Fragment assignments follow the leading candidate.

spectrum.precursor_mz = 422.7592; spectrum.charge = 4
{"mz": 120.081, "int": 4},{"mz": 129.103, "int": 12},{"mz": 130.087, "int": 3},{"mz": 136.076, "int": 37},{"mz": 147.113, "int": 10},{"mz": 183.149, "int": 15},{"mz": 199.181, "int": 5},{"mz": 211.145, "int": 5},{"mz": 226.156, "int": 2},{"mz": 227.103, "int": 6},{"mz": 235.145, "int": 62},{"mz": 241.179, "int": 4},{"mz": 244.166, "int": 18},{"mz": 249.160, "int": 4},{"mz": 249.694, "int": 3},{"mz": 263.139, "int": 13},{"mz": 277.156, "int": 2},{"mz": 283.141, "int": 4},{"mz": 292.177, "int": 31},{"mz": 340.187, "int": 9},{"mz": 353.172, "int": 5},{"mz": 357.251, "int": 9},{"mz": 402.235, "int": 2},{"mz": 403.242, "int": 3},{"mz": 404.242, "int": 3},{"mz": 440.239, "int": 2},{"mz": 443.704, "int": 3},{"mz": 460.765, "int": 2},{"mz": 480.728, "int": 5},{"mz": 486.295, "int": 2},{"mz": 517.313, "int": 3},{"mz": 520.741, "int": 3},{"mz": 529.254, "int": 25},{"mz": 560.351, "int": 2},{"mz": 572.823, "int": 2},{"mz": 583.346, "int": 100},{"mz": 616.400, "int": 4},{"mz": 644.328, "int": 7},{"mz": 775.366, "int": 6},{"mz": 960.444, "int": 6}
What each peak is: 129.103 b2(2+); 147.113 y1; 120.081 Imm-F; 130.087 y1-17; 517.313 y9(2+); 460.765 y8(2+); 572.823 y10-18(2+); 277.156 y2-17
Peptide: KKGLVEIDKGNIVFK 90%
Monoisotopic mass: 1687.0032 Da | Intensity explained: 9% | Cleavages seen: 4 of 14 | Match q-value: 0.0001 | From protein: Phenylalanine--tRNA ligase alpha subunit (pheS, Q6LX56) | Position in protein: 113-127 | Organism: Methanococcus maripaludis | Neutral mass: 1687.008 Da | Order taken from the database: G3-E6, D8-F14

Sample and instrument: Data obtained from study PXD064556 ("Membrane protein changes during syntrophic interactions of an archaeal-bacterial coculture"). Species in the dataset: Nitratidesulfovibrio vulgaris str. Hildenborough and Methanococcus maripaludis S2. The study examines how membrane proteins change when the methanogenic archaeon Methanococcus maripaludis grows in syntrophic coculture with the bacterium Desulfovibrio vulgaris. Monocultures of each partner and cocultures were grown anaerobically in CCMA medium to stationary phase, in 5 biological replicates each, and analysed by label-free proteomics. The sample: treatment: monoculture; material: whole cells; medium: CCMA medium, anaerobic, 37 °C; time: stationary phase. Proteolysis: trypsin. Measured on Orbitrap Exploris 480 (HCD).